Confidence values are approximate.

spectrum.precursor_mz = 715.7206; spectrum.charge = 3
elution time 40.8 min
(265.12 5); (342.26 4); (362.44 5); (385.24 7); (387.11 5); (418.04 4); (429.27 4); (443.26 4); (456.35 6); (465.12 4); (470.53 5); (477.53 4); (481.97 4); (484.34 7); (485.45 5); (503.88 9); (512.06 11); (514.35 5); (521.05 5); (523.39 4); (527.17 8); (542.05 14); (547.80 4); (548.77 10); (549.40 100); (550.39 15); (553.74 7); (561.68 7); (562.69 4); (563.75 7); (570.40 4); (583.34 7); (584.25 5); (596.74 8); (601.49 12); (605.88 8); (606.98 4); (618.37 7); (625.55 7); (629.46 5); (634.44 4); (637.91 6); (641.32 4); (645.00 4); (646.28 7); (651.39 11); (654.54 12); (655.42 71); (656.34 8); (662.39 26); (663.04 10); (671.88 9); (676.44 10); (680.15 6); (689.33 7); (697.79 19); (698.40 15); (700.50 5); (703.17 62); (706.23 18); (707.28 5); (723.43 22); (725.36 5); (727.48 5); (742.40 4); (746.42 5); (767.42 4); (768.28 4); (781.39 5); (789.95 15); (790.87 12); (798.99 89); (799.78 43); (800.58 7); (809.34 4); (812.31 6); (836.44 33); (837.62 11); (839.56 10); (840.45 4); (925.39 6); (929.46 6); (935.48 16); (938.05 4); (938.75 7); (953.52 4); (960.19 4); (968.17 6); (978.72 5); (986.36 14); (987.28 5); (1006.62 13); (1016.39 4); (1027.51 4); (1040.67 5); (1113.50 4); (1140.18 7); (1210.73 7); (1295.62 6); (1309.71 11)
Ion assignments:
| m/z | ion |
|---|---|
| 549.40 | y4 |
| 723.43 | y5 |
| 836.44 | y6 |
| 935.48 | y7 |
| 1006.62 | y8 |
| 503.88 | y8++ |
| 625.55 | y11++ |
| 767.42 | y15++ |
| 385.24 | b4 |
| 484.34 | b5 |
| 839.56 | b9 |
| 953.52 | b11 |
| 1040.67 | b12 |
| 570.40 | b13++ |
| 1210.73 | b14 |
| 1309.71 | b15 |
| 655.42 | b15++ |
| 798.99 | b17++ |
| 986.36 | b20++ |
| 706.23 | y5-NH3 |
| 651.39 | b7-H2O |
| 512.06 | b12-H2O++ |
| 703.17 | b16-H2O++ |
| 789.95 | b17-H2O++ |
| 596.74 | y10++ or b14-H2O++ |
| 550.39 | y4 isotope |
| 707.28 | y5-NH3 isotope |
| 837.62 | y6 isotope |
| 840.45 | b9 isotope |
Peptide call: SPTVVKGVAGGSVAVLC[Propionamide]PYNR, more likely than not, 75%
Observed mass: 2144.140 Da

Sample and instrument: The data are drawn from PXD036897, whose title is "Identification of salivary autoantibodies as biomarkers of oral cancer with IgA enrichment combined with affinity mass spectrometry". The analysed material came from Homo sapiens. Sample conditions: run type: fraction series; strain: OECM-1 and SCC4 cell lysate (mixed); material: antigens immunoprecipitated with salivary IgA; treatment: pull-down with pooled salivary IgA (peptide M beads); extract: SDS-PAGE in-gel tryptic digest; fraction: gel slice 04. Peptides were generated by digestion with trypsin. The fragmentation method was CID, and the measurements were made on LTQ Orbitrap XL. Fragments were measured at unit resolution, so match them within 0.5 m/z.